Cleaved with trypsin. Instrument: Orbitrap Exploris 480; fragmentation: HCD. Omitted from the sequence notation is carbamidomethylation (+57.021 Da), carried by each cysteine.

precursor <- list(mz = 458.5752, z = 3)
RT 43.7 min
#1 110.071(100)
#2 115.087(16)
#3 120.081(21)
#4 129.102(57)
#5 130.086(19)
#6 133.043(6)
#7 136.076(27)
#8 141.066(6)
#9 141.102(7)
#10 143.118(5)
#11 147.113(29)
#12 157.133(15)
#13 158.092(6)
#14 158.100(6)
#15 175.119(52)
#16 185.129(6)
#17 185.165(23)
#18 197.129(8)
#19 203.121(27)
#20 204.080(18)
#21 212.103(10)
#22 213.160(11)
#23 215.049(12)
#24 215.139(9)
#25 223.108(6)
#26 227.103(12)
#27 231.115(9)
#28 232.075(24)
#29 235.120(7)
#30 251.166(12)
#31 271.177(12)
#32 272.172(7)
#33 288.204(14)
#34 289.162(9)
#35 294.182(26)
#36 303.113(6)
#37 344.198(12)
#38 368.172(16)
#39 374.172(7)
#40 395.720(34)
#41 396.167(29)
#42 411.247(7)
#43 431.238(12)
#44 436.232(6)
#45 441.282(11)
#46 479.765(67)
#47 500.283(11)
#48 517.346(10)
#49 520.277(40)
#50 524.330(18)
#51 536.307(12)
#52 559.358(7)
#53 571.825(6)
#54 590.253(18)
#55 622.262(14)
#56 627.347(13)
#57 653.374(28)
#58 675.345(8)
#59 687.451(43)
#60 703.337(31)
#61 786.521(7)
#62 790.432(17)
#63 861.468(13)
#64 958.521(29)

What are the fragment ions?
mz,ion
175.119,y1 +R
411.247,y3 +VH
524.330,y4 +L
653.374,y5 +E
790.432,y6 +H
395.720,y6(2+)
861.468,y7 +A
431.238,y7(2+)
958.521,y8 +P
479.765,y8(2+)
536.307,y9(2+) +L
571.825,y10(2+) +A
232.075,b2 +AC
303.113,b3 +A
158.092,y1-NH3
703.337,b7-H2O
204.080,a2
157.133,int(AL-CO)
185.129,int(AL)
185.165,int(LV-CO)
213.160,int(LV)
110.071,immonium H
133.043,immonium C(cam)

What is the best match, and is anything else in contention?
- ACALPAHELVHR, 99%